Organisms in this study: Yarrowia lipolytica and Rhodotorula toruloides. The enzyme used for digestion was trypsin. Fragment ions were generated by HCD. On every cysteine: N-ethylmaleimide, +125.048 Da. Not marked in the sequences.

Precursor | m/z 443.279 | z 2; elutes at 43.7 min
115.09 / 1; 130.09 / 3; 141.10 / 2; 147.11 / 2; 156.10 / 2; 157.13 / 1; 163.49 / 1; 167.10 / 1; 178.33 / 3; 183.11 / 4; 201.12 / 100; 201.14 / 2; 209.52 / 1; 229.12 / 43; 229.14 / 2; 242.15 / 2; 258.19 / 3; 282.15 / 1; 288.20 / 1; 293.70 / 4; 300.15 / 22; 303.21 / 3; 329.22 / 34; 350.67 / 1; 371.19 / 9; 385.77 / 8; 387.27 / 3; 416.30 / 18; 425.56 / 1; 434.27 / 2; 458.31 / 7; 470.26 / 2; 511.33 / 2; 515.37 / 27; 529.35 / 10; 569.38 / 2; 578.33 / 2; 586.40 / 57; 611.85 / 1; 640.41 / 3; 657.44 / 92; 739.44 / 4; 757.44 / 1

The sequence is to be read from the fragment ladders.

Precursor neutral mass is 884.543 Da (m/z 443.279, charge state 2+).

y ladder (C-terminus first), start = water + proton (19.018):
y1 147.11: +128.09 = K
y2 303.21: +156.10 = R
y3 416.30: +113.09 = L/I
y4 515.37: +99.07 = V
y5 586.40: +71.03 = A
y6 657.44: +71.04 = A
Subtract the last y ion from the whole peptide (MH+): 228.11 = a gap that fits D + L/I, or E + V, or M + P (order open)

b series, read from the N-terminus, starting from a proton (1.007):
b2 229.12: +228.11 = a gap that fits D + L/I, or E + V, or M + P (order open)
b3 300.15: +71.03 = A
b4 371.19: +71.04 = A
b5 470.26: +99.07 = V
b7 739.44: +269.18 = a gap that fits L/I + R (order open)
MH+ minus water minus the last b ion: 128.10 = K

Together the steps give [gap 228.11]AAVLRK, with each open stretch written as its mass. L = Leu or Ile.

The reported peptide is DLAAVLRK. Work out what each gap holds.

DL accounts for the 228.11 gap (calc. 228.111).
Calculated mass 884.544 Da; observed 884.543 Da.

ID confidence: 0.99
Fragment assignments:
* 147.11 = y1
* 303.21 = y2
* 416.30 = y3
* 515.37 = y4
* 258.19 = y4++
* 586.40 = y5
* 293.70 = y5++
* 657.44 = y6
* 329.22 = y6++
* 385.77 = y7++
* 229.12 = b2
* 300.15 = b3
* 371.19 = b4
* 470.26 = b5
* 739.44 = b7
* 130.09 = y1-NH3
* 569.38 = y5-NH3
* 640.41 = y6-NH3
* 201.12 = a2
* 434.27 = p-H2O++
* 242.15 = internal AAV